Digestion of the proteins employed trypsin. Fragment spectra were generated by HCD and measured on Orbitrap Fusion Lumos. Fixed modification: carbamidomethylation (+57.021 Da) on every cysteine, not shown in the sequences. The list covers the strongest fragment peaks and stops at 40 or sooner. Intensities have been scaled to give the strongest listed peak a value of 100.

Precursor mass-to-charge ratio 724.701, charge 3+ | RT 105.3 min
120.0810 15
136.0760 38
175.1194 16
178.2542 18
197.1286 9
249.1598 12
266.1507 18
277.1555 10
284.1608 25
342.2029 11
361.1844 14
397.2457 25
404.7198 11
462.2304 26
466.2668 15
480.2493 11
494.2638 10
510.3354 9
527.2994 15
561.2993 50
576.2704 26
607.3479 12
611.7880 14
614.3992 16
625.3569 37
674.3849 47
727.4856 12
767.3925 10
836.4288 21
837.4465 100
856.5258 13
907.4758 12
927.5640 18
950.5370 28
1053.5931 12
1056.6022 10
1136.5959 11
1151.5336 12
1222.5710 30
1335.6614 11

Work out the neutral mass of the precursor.
(m/z − 1.00728) × 3 = 2171.081 Da.

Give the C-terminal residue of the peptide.
Arginine (R)

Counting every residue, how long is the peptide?
Its length is 20 residues.

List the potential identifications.
IADHATNIAEDAIYLVTGER (confidence 0.99)

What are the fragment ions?
y1 175.1194 | y3 361.1844 | y4 462.2304 | y5 561.2993 | y6 674.3849 | y7 837.4465 | y8 950.5370 | y10 1136.5959 | b8 836.4288 | b11 1151.5336 | b11 2+ 576.2704 | b12 1222.5710 | b12 2+ 611.7880 | b13 1335.6614 | internal IY-CO 249.1598 | internal IY 277.1555 | Imm-Y 136.0760
Looks chimeric with: LDYEAELAVVIGR, 2+, precursor 724.40. Ions: y6 614.3992 | y7 727.4856 | y8 856.5258 | y9 927.5640 | y10 1056.6022